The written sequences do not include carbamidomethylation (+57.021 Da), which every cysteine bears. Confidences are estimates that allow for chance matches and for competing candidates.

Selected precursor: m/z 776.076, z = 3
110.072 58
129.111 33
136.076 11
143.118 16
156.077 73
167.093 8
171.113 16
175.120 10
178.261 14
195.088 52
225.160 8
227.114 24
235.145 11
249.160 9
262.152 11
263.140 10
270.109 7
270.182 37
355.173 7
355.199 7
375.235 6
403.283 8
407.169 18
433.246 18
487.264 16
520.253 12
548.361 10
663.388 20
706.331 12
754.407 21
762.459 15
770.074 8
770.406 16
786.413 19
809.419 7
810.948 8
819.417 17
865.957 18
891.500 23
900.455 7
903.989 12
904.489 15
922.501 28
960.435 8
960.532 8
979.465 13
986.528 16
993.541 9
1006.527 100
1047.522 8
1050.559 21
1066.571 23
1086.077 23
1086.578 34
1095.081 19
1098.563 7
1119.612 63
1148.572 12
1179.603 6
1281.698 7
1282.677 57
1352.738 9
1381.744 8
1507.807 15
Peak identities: 156.077 y1; 227.114 y2; 355.173 y3; 1098.563 y9; 1507.807 y13; 754.407 y13 2+; 810.948 y14 2+; 903.989 y15 2+; 960.532 y16 2+; 1066.571 y18 2+; 1095.081 y19 2+; 195.088 b2; 407.169 b4; 520.253 b5; 706.331 b6; 819.417 b7; 809.419 b14 2+; 865.957 b15 2+; 922.501 b16 2+; 986.528 b17 2+; 1050.559 b18 2+; 1086.077 b19 2+; 1086.578 y19-NH3 2+; 167.093 a2; 770.074 precursor-H2O 3+; 770.406 precursor-NH3 3+; 270.109 internal-GPD; 110.072 H immonium; 136.076 Y immonium; 904.489 y15 2+ 13C
Putative peptide: HGPDIWLPVGRPEYLIQQAH
Confidence: 99%
Close rivals: none
Modifications: none | Chemical formula: C108H160N30O28 | Monoisotopic mass: 2325.2018 Da | Explained intensity: 49% | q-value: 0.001 | Protein match: Probable oxidoreductase protein (RHE_CH00449, Q2KD16) | Precursor neutral mass: 2325.206 Da | Cleavage: one end was not made by the enzyme

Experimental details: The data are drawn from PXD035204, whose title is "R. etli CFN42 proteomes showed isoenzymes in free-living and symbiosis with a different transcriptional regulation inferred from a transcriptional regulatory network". Species of origin: Rhizobium etli CFN 42. Recorded for this sample: strain: CFN42; material: free-living cells; setting: free-living culture; time: 6 h growth; medium: minimal medium with ammonium chloride and succinate. Protease for the digest: trypsin. Fragmentation: HCD; instrument: LTQ.